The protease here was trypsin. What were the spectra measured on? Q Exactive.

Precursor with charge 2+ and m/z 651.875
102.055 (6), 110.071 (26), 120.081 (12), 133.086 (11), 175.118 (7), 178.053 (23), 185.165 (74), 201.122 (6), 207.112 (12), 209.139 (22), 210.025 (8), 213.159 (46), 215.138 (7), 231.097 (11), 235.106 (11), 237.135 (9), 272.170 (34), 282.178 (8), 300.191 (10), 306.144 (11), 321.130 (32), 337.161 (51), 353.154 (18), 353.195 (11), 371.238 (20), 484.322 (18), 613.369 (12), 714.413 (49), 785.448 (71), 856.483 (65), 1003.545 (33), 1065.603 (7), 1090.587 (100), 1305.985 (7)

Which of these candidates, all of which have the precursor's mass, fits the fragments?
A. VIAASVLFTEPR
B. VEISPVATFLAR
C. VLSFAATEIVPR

Answer: C
b and y ions that find a matching peak: 4 for A, 1 for B and 12 for C.

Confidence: very high, 99%
What each peak is: [(102.055, "Imm-E"), (120.081, "Imm-F"), (175.118, "y_1"), (185.165, "a_2"), (201.122, "LS internal"), (207.112, "SF-CO internal"), (213.159, "b_2"), (231.097, "TE internal"), (235.106, "SF internal"), (272.170, "y_2"), (282.178, "b_3-H2O"), (300.191, "b_3"), (306.144, "SFA internal"), (371.238, "y_3"), (484.322, "y_4"), (613.369, "y_5"), (714.413, "y_6"), (785.448, "y_7"), (856.483, "y_8"), (1003.545, "y_9"), (1090.587, "y_10")]